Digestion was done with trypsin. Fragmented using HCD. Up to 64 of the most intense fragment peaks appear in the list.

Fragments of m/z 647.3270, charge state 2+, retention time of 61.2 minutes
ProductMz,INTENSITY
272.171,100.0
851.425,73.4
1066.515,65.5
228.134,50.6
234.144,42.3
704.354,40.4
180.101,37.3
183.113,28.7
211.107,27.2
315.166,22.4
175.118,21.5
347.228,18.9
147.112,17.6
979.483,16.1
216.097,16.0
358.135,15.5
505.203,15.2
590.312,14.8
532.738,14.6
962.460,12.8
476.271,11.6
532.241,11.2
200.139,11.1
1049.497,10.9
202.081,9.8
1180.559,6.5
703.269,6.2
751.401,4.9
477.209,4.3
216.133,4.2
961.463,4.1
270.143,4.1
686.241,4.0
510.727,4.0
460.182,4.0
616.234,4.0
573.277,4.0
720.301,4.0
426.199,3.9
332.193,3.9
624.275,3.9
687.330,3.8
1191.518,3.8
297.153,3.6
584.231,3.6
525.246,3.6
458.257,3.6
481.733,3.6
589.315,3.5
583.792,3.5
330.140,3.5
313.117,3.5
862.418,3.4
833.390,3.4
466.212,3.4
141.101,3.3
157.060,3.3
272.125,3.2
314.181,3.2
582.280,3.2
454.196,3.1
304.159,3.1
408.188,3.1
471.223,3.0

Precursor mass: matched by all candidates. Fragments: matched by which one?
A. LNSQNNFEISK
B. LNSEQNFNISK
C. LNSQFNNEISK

Answer: C

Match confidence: 99%
Annotated peaks: y1 at 147.11, a2 at 200.14, int(NS) at 202.08, b2-NH3 at 211.11, int(SQ) at 216.10, y2-H2O at 216.13, b2 at 228.13, y2 at 234.14, b3-H2O at 297.15, b3 at 315.17, int(NSQ) at 330.14, y3 at 347.23, int(NNE) at 358.14, b4-NH3 at 426.20, y4-H2O at 458.26, y4 at 476.27, int(NSQF) at 477.21, y8-NH3^2 at 481.73, int(FNNE) at 505.20, y9-NH3^2 at 525.25, y5 at 590.31, y6-NH3 at 687.33, y6 at 704.35, y7 at 851.43, y8-H2O at 961.46, y8-NH3 at 962.46, y8 at 979.48, y9-NH3 at 1049.50, y9 at 1066.52, y10 at 1180.56